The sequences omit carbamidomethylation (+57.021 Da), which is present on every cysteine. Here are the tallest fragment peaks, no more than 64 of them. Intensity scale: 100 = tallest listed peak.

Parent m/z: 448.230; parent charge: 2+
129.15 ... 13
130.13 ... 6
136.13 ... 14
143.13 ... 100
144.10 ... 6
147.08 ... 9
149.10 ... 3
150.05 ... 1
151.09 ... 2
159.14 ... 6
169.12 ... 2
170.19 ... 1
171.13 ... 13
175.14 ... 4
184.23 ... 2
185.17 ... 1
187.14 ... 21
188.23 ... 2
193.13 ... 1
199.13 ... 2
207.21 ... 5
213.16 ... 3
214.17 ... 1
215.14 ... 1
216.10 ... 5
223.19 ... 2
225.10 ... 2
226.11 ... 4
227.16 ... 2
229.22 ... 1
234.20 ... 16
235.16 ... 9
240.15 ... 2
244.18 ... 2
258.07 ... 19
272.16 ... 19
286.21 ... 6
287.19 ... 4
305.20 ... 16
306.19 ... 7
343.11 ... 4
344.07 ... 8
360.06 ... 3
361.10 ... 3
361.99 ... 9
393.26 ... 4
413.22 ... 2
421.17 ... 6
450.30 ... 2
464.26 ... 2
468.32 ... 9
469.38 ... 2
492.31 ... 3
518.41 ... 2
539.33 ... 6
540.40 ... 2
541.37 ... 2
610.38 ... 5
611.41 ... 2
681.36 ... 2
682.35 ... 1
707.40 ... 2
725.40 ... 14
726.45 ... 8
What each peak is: 129.15 (y1-H2O+), 136.13 (immonium Y), 143.13 (a2+), 147.08 (y1+), 171.13 (b2+), 216.10 (y2-H2O+), 234.20 (y2+), 258.07 (a3+), 286.21 (b3+), 305.20 (y3+), 468.32 (y4+), 469.38 (y4+ isotope), 539.33 (y5+), 540.40 (y5+ isotope), 610.38 (y6+), 611.41 (y6+ isotope), 725.40 (y7+), 726.45 (y7+ isotope)
Proposed peptide: GIDAAYASK (confidence 99%)
Elemental formula: C39H62N10O14
Calculated monoisotopic mass: 894.4447 Da
Share of listed intensity explained: 59%
Backbone bonds with an ion: 7 of 8
Source protein: Ketol-acid reductoisomerase (NADP(+)) (ilvC, A0A444VYI4)
Precursor neutral mass: 894.445 Da
Residues whose order the peaks leave open: G1-I2

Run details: Taxonomy: Flavobacterium sp. 316. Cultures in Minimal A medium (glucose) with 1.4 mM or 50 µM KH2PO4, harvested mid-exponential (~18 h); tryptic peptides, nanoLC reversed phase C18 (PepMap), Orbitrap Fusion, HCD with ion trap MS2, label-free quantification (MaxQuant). Experimental condition: strain: DSM2064 (UW101); treatment: phosphate replete; dose: 1.4 mM KH2PO4; medium: Minimal A medium with glucose. The protein sample was treated with trypsin for digestion. Instrument: Orbitrap Fusion ETD. Fragment masses are of low resolution, good to about 0.5 m/z.